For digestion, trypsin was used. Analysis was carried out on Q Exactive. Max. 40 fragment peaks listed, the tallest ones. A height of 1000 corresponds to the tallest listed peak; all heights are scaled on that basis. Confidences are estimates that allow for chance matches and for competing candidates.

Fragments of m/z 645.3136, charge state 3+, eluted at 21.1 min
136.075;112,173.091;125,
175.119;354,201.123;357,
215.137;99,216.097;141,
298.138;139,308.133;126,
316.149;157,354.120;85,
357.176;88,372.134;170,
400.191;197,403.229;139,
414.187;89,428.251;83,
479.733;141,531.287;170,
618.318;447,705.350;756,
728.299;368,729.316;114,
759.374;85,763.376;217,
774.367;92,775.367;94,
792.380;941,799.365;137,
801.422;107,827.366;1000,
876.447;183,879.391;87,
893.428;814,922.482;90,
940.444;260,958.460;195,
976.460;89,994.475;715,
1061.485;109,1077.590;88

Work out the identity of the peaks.
827.366 b8 | 792.380 y7 | 893.428 y8 | 705.350 y6 | 994.475 y9 | 618.318 y5 | 728.299 b7 | 175.119 y1 | 940.444 b9 | 531.287 y4 | 372.134 b3 | 216.097 SQ internal | 403.229 y3 | 308.133 b3-CH4SO | 215.137 IT internal | 774.367 y7-H2O | 976.460 y9-H2O | 414.187 b8^2 | 357.176 QLD internal | 354.120 b3-H2O

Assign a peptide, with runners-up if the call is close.
SM[Oxidation]HPTTGVITTSSSQLDR (confidence 0.98)